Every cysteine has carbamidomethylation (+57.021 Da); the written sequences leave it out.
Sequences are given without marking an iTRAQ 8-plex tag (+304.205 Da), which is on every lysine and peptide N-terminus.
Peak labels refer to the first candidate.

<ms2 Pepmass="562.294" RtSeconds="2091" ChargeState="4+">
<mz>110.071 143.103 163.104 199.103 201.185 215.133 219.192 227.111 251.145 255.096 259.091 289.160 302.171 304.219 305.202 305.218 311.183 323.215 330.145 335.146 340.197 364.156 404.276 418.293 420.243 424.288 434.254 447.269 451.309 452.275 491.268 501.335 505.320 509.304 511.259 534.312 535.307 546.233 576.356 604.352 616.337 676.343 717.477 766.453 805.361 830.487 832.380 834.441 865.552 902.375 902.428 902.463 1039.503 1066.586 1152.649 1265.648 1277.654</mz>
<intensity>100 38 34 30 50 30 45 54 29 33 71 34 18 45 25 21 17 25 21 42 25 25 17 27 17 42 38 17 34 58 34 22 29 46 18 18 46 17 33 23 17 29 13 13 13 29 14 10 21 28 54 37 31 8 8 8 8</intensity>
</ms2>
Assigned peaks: 335.146 y(2); 676.343 y(5); 902.428 y(7); 1039.503 y(8); 1265.648 y(10); 452.275 b(1); 766.453 b(4); 546.233 y(4)-NH3; 535.307 b(2)-H2O; 424.288 a(1); 364.156 HPE internal; 110.071 imm(H)
Candidate peptides:
1. FTVNNTILHPEIVECR	fairly confident, 90%
Elemental formula: C92[13C]7H160N27[15N]O29S
Calculated mass: 2245.1832 Da
Intensity explained: 27%
Protein match: Xaa-Pro dipeptidase (Pepd, Q5I0D7)
Position in protein: 169-184
Organism: Rattus norvegicus
Measured neutral mass: 2245.147 Da
Order taken from the database: T2-N4, N5-T6, P10-E11, I12-E14, C15-R16

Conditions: Organism(s): Rattus norvegicus. Proteolysis was carried out with trypsin. The mass spectrometer was TripleTOF 5600.